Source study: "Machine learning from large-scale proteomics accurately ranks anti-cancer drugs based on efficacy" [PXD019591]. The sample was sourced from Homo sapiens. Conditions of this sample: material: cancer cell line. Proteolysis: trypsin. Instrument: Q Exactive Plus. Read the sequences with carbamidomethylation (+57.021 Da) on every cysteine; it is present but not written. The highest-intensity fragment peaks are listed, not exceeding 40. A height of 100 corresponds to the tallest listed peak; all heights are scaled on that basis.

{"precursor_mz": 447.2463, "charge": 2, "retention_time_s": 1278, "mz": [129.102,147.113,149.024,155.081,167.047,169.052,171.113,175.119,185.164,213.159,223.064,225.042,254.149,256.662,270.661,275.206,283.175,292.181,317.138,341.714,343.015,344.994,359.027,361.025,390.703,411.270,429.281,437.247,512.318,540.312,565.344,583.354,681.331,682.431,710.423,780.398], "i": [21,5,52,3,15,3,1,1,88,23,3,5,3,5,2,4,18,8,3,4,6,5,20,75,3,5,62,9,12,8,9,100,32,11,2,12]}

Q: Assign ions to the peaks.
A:
- 583.354: y6-H3PO4
- 185.164: a2
- 429.281: y4
- 681.331: y6
- 213.159: b2
- 129.102: y1-H2O
- 283.175: internal-PGK
- 512.318: y5-H3PO4
- 780.398: y7
- 292.181: y6-H3PO4 2+
- 411.270: y4-H2O
- 147.113: y1
- 256.662: y5-H3PO4 2+
- 341.714: y7-H3PO4 2+
- 275.206: y2
- 390.703: y7 2+
- 155.081: internal-PG
- 171.113: internal-VA

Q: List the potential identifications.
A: LVAT(ph)PGKK - 99%

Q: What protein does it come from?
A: Nucleolin (NCL, P19338), residues 118 to 125.

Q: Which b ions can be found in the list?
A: b2.

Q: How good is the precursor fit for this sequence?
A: m/z calculated: 447.2464. Resulting error: -0.3 ppm.